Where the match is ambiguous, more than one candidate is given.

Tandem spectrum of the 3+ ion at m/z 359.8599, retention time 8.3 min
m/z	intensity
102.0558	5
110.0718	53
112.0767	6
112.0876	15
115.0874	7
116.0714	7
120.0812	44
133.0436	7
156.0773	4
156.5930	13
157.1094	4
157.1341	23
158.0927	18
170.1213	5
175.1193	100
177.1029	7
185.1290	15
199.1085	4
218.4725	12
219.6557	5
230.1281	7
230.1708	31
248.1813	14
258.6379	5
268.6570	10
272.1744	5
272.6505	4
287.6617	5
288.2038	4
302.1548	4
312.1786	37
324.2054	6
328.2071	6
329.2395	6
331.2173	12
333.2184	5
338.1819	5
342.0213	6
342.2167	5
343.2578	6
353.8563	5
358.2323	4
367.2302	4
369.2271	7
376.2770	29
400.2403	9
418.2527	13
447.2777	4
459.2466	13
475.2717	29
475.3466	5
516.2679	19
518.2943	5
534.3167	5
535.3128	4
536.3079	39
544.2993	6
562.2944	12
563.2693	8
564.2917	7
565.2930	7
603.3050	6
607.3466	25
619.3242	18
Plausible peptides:
* (tmt)-TSGSGFHR: confident, 99%
Modified residues: a TMT 6/10/11-plex tag on the N-terminus
Formula: C43[13C]4H73N14[15N]O14
Explained intensity: 57%
Backbone bonds with an ion: 7 of 7
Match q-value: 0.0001
Protein match: Pre-mRNA-splicing regulator WTAP (Wtap, A0A8I5XW36)
Explained peaks: 110.0718 = immonium H | 112.0876 = immonium R-NH3 | 120.0812 = immonium F | 156.5930 = y2^2+ | 157.1094 = y1-H2O | 158.0927 = y1-NH3 | 175.1193 = y1 | 230.1281 = y3^2+ | 230.1708 = whole tag | 258.6379 = y4^2+ | 302.1548 = y5^2+ | 312.1786 = y2 | 331.2173 = b1 | 353.8563 = p-H2O^3+ | 400.2403 = b2-H2O | 418.2527 = b2 | 447.2777 = a3 | 459.2466 = y3 | 475.2717 = b3 | 516.2679 = y4 | 544.2993 = b4-H2O | 603.3050 = y5 | 619.3242 = b5

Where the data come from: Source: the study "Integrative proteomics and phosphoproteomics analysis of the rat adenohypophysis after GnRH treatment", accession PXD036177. Source species: Rattus norvegicus. Sample conditions: material: adenohypophysis; multiplexed conditions: negative control and GnRH (gonadorelin) treated. Peptides were generated by digestion with trypsin. Tandem mass spectra were obtained on Q Exactive HF by means of HCD fragmentation.